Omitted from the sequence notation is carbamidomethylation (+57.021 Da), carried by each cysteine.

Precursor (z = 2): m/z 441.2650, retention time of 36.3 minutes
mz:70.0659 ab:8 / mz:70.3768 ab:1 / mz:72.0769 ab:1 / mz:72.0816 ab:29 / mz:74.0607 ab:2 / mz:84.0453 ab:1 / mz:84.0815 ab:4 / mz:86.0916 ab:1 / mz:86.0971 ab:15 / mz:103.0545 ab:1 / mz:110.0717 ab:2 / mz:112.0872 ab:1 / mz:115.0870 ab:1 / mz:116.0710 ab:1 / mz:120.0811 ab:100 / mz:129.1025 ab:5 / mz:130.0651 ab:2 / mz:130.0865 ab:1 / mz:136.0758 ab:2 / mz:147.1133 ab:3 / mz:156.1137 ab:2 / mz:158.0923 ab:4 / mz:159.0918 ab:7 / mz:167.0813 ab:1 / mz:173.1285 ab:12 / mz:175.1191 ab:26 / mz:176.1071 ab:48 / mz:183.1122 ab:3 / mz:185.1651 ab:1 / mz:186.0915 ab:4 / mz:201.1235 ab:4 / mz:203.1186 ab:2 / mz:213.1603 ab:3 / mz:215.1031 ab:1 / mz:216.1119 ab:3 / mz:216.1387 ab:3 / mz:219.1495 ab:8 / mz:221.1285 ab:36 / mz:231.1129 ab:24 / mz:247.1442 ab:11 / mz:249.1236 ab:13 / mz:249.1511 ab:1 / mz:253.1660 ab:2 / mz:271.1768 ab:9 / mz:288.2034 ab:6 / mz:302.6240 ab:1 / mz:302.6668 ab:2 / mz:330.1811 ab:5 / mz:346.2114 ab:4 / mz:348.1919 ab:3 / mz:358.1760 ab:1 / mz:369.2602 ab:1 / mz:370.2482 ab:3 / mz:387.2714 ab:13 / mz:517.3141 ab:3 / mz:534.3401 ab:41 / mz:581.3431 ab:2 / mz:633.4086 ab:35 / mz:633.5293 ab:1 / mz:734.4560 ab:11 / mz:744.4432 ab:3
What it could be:
1) FTVFVLR (confidence 99%)
PTMs: none
Precursor mass error: -1.8 ppm
Matched intensity: 78%
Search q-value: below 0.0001
Taxon: Echinococcus multilocularis
Neutral mass: 880.515 Da
Peak labels: V immonium (72.0816), T immonium (74.0607), L/I immonium (86.0971), R-NH3 immonium (112.0872), F immonium (120.0811), y1-NH3 (158.0923), int TV-CO (173.1285), y1 (175.1191), int TV-H2O (183.1122), int VL-CO (185.1651), int TV (201.1235), int VL (213.1603), int VF-CO (219.1495), a2 (221.1285), b2-H2O (231.1129), int VF (247.1442), b2 (249.1236), y2-NH3 (271.1768), y2 (288.2034), b3-H2O (330.1811), int VFV (346.2114), b3 (348.1919), y3-H2O (369.2602), y3-NH3 (370.2482), y3 (387.2714), y4-NH3 (517.3141), y4 (534.3401), y5 (633.4086), y6 (734.4560)

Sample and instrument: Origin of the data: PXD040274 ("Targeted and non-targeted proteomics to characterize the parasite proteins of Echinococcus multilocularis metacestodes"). Origin (species): Echinococcus multilocularis. Recorded for this sample: material: metacestode vesicle tissue; method: nanoLC C18, Q Exactive, data-dependent label-free. Enzyme used for proteolysis: trypsin. Fragmentation by HCD.